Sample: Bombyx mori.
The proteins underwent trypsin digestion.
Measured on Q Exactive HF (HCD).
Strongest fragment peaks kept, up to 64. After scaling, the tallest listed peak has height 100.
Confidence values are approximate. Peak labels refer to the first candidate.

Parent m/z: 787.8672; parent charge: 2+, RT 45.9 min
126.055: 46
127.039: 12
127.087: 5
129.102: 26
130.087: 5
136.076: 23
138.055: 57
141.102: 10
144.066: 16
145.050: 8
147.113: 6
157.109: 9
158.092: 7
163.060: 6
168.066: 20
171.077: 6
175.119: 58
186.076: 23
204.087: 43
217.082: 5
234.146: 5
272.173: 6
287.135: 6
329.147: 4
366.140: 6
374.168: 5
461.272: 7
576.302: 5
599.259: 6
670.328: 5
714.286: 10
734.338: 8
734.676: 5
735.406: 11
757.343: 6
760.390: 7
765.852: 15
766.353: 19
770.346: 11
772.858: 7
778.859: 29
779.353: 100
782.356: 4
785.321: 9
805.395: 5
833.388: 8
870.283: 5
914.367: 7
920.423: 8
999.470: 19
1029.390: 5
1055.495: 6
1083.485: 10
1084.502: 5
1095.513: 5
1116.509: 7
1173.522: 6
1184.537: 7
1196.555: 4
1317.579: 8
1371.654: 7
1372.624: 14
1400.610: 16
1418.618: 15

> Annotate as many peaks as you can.
175.119  y1 +R
1173.522  y11
1317.579  y13 +GS
1418.618  y14 +T
670.328  b8
833.388  b9 +Y
920.423  b10 +S
1083.485  b11 +Y
1184.537  b12 +T
1400.610  b14 +SE
157.109  y1-H2O
158.092  y1-NH3
287.135  y2-NH3
374.168  y3-NH3
805.395  a9
1055.495  a11
1372.624  a14
778.859  precursor-H2O 2+
779.353  precursor-NH3 2+
136.076  imm. Y

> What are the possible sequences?
RTGSGPGGYSYTSER
Conf.: 99%

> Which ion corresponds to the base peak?
m/z 779.353 is identified as precursor-NH3 2+, representing the whole peptide after loss of ammonia.